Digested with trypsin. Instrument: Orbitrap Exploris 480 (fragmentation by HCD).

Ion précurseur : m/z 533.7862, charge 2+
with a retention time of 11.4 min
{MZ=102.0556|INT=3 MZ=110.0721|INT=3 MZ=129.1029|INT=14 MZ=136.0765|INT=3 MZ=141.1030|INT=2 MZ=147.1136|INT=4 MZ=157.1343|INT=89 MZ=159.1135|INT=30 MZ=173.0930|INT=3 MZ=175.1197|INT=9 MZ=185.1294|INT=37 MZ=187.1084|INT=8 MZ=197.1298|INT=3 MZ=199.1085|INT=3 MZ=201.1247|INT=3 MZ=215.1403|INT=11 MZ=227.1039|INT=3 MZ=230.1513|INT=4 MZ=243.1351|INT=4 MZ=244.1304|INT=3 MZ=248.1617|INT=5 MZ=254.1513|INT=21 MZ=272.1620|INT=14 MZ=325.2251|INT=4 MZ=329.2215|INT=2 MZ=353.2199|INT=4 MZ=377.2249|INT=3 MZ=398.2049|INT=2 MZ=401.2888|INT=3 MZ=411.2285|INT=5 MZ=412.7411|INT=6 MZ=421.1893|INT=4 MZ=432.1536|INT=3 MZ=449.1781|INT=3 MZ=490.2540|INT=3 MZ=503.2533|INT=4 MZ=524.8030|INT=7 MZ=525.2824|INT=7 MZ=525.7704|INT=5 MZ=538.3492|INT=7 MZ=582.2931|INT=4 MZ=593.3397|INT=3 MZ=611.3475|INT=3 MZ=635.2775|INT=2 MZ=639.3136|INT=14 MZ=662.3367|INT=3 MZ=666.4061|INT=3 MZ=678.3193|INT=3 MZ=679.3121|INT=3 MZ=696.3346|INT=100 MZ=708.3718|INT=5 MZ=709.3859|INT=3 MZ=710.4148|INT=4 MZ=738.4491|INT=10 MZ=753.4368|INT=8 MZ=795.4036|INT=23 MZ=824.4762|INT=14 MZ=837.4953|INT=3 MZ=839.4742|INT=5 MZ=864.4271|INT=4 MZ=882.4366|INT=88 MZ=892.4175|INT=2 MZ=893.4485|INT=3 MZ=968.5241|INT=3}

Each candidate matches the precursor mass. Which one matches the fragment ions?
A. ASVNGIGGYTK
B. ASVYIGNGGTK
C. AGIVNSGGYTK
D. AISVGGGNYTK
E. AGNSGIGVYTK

Final answer: D, AISVGGGNYTK. For the b and y ions, the match counts are 3 for A, 2 for B, 3 for C, 11 for D and 3 for E.

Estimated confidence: 99%
Ion assignments:
129.1029	y_1-H2O
136.0765	imm(Y)
147.1136	y_1
157.1343	a_2
159.1135	internal-SV-CO
185.1294	b_2
187.1084	internal-SV
201.1247	internal-IS
230.1513	y_2-H2O
244.1304	internal-SVG
248.1617	y_2
254.1513	b_3-H2O
272.1620	b_3
353.2199	b_4-H2O
398.2049	y_8++
411.2285	y_3
582.2931	y_5
639.3136	y_6
678.3193	y_7-H2O
679.3121	y_7-NH3
696.3346	y_7
795.4036	y_8
864.4271	y_9-H2O
882.4366	y_9
Looks chimeric with: ELASQHLIR (2+, m/z 533.81): y_1 175.1197, b_2 243.1351, y_3 401.2888, y_4 538.3492, y_5 666.4061, y_6 753.4368, y_7 824.4762